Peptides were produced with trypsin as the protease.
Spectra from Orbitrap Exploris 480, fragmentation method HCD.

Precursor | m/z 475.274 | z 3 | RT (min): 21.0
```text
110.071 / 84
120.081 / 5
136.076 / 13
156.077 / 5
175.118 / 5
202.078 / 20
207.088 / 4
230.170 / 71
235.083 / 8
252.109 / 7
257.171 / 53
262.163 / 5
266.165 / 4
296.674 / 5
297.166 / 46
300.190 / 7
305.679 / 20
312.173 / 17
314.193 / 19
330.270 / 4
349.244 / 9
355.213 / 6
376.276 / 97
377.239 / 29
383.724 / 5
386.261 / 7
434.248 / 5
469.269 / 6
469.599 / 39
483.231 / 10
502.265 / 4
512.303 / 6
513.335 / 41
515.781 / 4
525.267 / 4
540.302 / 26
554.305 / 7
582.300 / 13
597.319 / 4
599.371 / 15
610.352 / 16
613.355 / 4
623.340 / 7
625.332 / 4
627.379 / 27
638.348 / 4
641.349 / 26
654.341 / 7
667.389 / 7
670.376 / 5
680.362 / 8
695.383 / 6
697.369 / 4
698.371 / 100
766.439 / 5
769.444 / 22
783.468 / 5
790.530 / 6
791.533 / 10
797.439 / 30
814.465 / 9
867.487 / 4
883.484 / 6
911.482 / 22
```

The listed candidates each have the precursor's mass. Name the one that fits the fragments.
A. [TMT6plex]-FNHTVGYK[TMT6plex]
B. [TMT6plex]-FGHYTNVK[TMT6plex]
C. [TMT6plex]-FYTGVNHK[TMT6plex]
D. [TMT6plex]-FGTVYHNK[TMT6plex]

Pick C, [TMT6plex]-FYTGVNHK[TMT6plex]. Matched b and y ions stand at 2 for A, 2 for B, 12 for C and 5 for D.

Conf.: 0.99
Peaks accounted for:
imm(H)	110.07
imm(F)	120.08
imm(Y)	136.08
whole tag	230.17
NH internal	252.11
y(2)++	257.17
y(3)-NH3++	305.68
y(3)++	314.19
a(1)+	349.24
y(4)-NH3++	355.21
y(1)+	376.28
b(1)+	377.24
y(5)-NH3++	383.72
y(6)-NH3++	434.25
prec-H2O+++	469.27
prec-NH3+++	469.60
a(2)+	512.30
y(2)+	513.34
y(7)-NH3++	515.78
b(2)+	540.30
y(3)-NH3+	610.35
a(3)+	613.36
b(3)-H2O+	623.34
y(3)+	627.38
b(3)+	641.35
a(4)+	670.38
b(4)-H2O+	680.36
b(4)+	698.37
y(5)-NH3+	766.44
a(5)+	769.44
y(5)+	783.47
b(5)+	797.44
y(6)-NH3+	867.49
a(6)+	883.48
b(6)+	911.48